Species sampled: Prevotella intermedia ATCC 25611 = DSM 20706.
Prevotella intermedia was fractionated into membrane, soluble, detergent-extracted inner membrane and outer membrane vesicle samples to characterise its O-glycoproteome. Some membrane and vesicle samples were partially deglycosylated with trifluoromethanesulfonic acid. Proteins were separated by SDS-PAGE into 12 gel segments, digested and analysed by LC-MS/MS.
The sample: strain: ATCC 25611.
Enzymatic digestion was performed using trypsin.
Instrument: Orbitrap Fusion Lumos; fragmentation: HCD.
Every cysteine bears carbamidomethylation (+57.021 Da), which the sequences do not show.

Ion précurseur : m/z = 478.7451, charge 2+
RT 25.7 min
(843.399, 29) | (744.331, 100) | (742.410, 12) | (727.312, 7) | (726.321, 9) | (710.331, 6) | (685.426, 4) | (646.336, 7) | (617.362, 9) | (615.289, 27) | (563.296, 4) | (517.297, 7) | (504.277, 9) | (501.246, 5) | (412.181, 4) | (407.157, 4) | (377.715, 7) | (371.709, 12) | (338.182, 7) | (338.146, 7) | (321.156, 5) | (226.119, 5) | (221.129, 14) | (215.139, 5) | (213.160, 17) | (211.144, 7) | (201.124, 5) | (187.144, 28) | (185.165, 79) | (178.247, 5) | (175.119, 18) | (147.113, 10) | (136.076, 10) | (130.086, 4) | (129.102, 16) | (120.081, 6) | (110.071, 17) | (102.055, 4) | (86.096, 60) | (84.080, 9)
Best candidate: LVENYYR
Estimated confidence: high, 99%
PTMs: none | Calculated monoisotopic mass: 955.4763 Da | Precursor error: -0.7 ppm | Precursor neutral mass: 955.476 Da | Order taken from the database: none
Annotated peaks: 175.119 = y1, 338.182 = y2, 501.246 = y3, 615.289 = y4, 744.331 = y5, 843.399 = y6, 213.160 = b2, 321.156 = y2-NH3, 726.321 = y5-H2O, 185.165 = a2, 407.157 = internal ENY, 86.096 = immonium L/I, 102.055 = immonium E, 136.076 = immonium Y